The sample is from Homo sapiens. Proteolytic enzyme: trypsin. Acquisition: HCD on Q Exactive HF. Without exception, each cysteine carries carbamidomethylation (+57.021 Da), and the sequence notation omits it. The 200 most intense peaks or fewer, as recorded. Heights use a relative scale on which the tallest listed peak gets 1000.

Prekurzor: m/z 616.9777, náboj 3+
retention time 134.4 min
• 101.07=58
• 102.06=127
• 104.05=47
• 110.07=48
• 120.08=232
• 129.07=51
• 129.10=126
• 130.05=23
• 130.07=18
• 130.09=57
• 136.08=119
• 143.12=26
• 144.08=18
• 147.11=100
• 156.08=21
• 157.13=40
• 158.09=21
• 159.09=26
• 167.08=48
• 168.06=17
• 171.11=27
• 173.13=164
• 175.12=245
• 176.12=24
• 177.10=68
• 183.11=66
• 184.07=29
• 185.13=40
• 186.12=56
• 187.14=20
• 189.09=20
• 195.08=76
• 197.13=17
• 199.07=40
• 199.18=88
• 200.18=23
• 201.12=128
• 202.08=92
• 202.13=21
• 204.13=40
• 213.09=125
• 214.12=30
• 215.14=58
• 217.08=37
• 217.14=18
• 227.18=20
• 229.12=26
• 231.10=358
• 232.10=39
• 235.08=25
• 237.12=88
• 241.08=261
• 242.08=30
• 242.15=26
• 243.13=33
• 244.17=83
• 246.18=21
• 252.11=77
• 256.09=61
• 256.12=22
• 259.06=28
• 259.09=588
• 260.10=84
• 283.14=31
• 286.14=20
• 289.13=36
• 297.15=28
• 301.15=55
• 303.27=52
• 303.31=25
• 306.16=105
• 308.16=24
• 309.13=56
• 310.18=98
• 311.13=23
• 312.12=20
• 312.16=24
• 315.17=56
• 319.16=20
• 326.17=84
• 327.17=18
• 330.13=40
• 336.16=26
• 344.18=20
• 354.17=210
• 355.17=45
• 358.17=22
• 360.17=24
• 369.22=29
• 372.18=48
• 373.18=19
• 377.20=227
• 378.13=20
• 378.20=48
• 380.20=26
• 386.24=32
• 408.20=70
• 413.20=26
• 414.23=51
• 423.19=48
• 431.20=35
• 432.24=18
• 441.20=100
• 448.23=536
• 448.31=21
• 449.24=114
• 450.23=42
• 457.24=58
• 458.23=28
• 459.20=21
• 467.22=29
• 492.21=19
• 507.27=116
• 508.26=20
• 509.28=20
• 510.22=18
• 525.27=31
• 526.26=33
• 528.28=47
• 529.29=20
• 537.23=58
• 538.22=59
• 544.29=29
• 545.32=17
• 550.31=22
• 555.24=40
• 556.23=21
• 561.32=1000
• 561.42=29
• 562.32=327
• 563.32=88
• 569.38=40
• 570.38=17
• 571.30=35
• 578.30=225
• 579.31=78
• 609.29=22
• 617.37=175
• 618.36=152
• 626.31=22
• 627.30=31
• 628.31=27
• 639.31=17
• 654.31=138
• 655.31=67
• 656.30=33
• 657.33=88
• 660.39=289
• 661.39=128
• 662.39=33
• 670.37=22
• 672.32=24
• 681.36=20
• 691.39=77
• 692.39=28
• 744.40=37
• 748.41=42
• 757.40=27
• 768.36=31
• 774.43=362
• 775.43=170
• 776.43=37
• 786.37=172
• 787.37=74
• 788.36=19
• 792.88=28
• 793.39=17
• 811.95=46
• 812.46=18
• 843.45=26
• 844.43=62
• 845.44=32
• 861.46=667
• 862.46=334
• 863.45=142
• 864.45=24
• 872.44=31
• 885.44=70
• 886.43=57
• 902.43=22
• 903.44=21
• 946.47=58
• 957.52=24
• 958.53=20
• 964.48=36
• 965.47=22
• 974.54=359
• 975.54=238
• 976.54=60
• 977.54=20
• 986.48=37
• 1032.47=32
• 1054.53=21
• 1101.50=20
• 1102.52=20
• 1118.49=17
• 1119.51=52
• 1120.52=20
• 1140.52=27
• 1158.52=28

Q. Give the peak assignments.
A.
ion	m/z
imm(F)	120.08
b6	578.30
y6	786.37
imm(E)	102.06
y1-H2O	129.10
imm(Y)	136.08
b5	507.27
y1	147.11
y2	310.18
y5	657.33
b6 isotope	579.31
b2	252.11
b7	691.39
y6 isotope	787.37
y7	885.44
b4	408.20
b10-H2O	946.47
y3	457.24
y1-NH3	130.09
b3	309.13
imm(H)	110.07
y4	528.28
b8	748.41
y8	986.48
b10	964.48
y6-H2O	768.36
y11-H2O 2+	627.30
y10	1158.52
b7 isotope	692.39
y10-H2O	1140.52
a4	380.20
b2-NH3	235.08
a6	550.31
y9	1101.50
y5-H2O	639.31

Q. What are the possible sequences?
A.
#1 NHGVVALGDTVEEAFYK (very high)

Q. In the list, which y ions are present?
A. y1, y2, y3, y4, y5, y6, y7, y8, y9 and y10.

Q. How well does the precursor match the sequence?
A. The calculated m/z is 616.9757, so the error is +3.2 ppm.